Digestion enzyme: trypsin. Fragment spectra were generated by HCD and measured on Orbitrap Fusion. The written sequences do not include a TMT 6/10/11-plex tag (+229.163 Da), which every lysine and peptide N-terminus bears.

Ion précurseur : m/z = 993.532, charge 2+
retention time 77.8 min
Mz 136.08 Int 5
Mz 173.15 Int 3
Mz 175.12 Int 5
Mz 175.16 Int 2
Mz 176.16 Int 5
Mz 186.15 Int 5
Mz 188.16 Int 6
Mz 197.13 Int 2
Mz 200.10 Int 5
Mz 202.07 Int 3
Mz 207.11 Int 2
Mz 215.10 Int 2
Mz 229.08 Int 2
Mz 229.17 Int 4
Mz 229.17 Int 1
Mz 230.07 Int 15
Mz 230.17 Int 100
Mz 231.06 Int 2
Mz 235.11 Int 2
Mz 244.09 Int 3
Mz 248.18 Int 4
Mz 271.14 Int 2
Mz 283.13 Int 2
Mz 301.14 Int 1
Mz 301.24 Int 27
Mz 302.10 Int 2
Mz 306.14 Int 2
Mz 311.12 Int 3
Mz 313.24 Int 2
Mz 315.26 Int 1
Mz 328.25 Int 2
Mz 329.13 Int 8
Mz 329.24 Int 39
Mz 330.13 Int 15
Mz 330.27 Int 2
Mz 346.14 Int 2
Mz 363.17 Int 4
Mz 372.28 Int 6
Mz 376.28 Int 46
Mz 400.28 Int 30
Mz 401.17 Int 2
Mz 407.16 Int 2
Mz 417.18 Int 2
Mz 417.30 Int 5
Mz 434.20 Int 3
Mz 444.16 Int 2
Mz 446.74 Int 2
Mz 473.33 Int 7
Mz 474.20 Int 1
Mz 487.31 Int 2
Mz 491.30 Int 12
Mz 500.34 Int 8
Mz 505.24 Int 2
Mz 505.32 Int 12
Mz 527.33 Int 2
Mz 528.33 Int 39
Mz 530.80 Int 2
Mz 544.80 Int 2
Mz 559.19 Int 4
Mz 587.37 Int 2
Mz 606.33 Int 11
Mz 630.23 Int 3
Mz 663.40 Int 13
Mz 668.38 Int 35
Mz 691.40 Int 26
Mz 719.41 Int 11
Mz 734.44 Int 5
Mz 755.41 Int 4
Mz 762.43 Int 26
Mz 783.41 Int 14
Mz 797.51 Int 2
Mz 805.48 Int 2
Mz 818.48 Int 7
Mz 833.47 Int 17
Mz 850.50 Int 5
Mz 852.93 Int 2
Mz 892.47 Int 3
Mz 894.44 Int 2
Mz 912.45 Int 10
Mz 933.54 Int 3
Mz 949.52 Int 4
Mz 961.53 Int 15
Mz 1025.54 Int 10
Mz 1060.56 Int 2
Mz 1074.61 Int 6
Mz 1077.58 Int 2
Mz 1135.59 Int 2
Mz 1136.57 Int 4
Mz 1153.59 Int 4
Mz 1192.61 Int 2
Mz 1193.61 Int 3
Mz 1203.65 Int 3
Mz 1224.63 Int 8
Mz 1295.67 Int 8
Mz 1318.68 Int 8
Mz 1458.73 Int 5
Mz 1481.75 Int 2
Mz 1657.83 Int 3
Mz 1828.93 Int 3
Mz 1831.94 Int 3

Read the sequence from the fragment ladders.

A neutral mass of 1985.049 Da follows from the precursor at m/z 993.532 with charge 2+.

y ladder as read from the C-terminus, with water plus a proton (19.018) as the base:
y1 376.28: +357.26 = K(+229.16)
y2 505.32: +129.04 = E
y3 668.38: +163.06 = Y
y4 783.41: +115.03 = D
y5 912.45: +129.04 = E
y6 1025.54: +113.09 = L/I
y7 1153.59: +128.05 = Q
y8 1224.63: +71.04 = A
y9 1295.67: +71.04 = A
y10 1458.73: +163.06 = Y
y12 1657.83: +199.10 = tentatively A + Q, order unknown
What is left from the last y ion to MH+: 328.23 = V with the terminal +229.16

Take a proton (1.007) as the start and read the b series from the N-terminus:
b1 329.24: +328.23 = V with the terminal +229.16
b2 400.28: +71.04 = A
b3 528.33: +128.05 = Q
b4 691.40: +163.07 = Y
b5 762.43: +71.03 = A
b6 833.47: +71.04 = A
b7 961.53: +128.06 = Q
b8 1074.61: +113.08 = L/I
b9 1203.65: +129.04 = E
b10 1318.68: +115.03 = D
b11 1481.75: +163.07 = Y
Delta (MH+ - H2O - last b): 486.30 = tentatively E + K(+229.16), order unknown

VAQYAAQLEDYEK, calculated mass 1985.051 Da, is the peptide that was matched. Telling L from I takes more than these masses.

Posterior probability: 0.99
Peak labels: 376.28 y(1) +K | 505.32 y(2) +E | 668.38 y(3) +Y | 783.41 y(4) +D | 912.45 y(5) +E | 1025.54 y(6) +L | 1153.59 y(7) +Q | 1224.63 y(8) +A | 1295.67 y(9) +A | 1458.73 y(10) +Y | 1657.83 y(12) +AQ | 329.24 b(1) +V | 400.28 b(2) +A | 528.33 b(3) +Q | 691.40 b(4) +Y | 762.43 b(5) +A | 833.47 b(6) +A | 961.53 b(7) +Q | 1074.61 b(8) +L | 1203.65 b(9) +E | 1318.68 b(10) +D | 1481.75 b(11) +Y | 487.31 y(2)-H2O | 894.44 y(5)-H2O | 1135.59 y(7)-H2O | 1136.57 y(7)-NH3 | 301.24 a(1) | 372.28 a(2) | 500.34 a(3) | 663.40 a(4) | 734.44 a(5) | 805.48 a(6) | 933.54 a(7) | 200.10 AQ internal | 207.11 YA-CO internal | 235.11 YA internal | 271.14 AAQ internal | 306.14 YAA internal | 363.17 AQY internal | 434.20 AQYA internal | 136.08 immonium Y | 230.17 cleaved tag